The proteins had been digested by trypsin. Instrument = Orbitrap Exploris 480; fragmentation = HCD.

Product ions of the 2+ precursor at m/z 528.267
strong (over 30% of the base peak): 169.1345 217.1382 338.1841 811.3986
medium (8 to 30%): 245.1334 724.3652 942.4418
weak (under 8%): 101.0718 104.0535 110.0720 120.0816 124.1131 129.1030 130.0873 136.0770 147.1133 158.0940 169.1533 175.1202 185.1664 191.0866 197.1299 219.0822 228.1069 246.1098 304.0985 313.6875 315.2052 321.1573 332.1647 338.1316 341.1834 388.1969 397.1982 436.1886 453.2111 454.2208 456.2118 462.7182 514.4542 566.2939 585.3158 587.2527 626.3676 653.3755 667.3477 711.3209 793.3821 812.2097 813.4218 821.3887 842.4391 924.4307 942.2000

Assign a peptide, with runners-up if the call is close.
IMSGTIDYR
Match confidence: 0.99

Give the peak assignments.
104.0535 -> immonium M, 136.0770 -> immonium Y, 158.0940 -> y1-17, 175.1202 -> y1, 191.0866 -> int MS-28, 217.1382 -> a2, 219.0822 -> int MS, 245.1334 -> b2, 246.1098 -> int SGT, 321.1573 -> y2-17, 332.1647 -> b3, 338.1841 -> y2, 397.1982 -> y7-18^2, 436.1886 -> y3-17, 453.2111 -> y3, 462.7182 -> y8-18^2, 566.2939 -> y4, 585.3158 -> b6-18, 667.3477 -> y5, 724.3652 -> y6, 793.3821 -> y7-18, 811.3986 -> y7, 924.4307 -> y8-18, 942.4418 -> y8

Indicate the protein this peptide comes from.
Hydantoinase/oxoprolinase (DEACI_2604, A0A8S0VXI1), residues 101 to 109.